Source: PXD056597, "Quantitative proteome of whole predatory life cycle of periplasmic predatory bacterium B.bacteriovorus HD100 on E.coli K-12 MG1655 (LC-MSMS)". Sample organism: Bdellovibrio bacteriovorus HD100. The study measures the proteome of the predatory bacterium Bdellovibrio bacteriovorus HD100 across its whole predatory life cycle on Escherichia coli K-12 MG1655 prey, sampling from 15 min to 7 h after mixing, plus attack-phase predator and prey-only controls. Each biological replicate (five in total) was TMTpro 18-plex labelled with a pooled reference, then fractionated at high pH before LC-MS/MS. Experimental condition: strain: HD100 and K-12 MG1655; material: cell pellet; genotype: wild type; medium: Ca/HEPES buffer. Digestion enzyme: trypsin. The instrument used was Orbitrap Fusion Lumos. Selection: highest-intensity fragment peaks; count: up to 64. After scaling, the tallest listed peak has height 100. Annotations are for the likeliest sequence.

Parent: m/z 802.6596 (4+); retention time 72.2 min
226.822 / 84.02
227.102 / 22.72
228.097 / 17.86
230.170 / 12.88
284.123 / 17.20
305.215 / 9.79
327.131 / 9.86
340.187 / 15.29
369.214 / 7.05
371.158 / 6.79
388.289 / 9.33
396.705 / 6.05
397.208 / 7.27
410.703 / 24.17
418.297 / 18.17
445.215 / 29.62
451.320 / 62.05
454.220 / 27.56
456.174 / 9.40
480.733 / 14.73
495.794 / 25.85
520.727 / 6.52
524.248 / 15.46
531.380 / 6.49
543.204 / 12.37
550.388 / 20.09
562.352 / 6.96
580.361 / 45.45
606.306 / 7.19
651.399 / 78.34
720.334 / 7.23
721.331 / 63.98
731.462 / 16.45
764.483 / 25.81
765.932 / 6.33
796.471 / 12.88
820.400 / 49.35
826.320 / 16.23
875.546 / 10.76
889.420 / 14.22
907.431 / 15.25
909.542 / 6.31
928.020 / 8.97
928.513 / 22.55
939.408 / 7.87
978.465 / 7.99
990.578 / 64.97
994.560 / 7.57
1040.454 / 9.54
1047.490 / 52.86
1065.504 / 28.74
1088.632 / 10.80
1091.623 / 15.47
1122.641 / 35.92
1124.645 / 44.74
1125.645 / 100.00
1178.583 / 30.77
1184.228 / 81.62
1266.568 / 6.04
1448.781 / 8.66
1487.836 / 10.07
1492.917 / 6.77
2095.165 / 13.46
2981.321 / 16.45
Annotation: 451.32 y1 +K(tmtpro) | 580.36 y2 +E | 651.40 y3 +A | 764.48 y4 +I | 990.58 y6 +PE | 495.79 y6^2 | 1091.62 y7 +T | 1487.84 y11 | 606.31 b3 +(tmtpro)-DGE | 721.33 b4 +D | 820.40 b5 +V | 907.43 b6 +S | 978.47 b7 +A | 1065.50 b8 +S | 1178.58 b9 +L | 562.35 y2-H2O | 889.42 b6-H2O | 1047.49 b8-H2O | 227.10 int PE | 284.12 int PAD | 327.13 int PDN | 340.19 int PEI | 369.21 int ASLP | 371.16 int SPAD | 397.21 int PADI | 456.17 int PDNE | 543.20 int PDNES | 305.22 cleaved tag
Shortlist:
1. (tmtpro)-DGEDVSASLPDNESPADITPEIAEK(tmtpro), 0.99
Modifications: a TMTpro tag on the N-terminus and a TMTpro tag on K25 | Backbone bonds with an ion: 14 of 24 | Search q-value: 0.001 | Source protein: DNA topoisomerase 1 (topA, Q6MP96) | Position in protein: 635-659 | Protein's organism: Bdellovibrio bacteriovorus | Order not fixed by the main ion series: D1-E3, P10-S14, P15-I18, P20-E21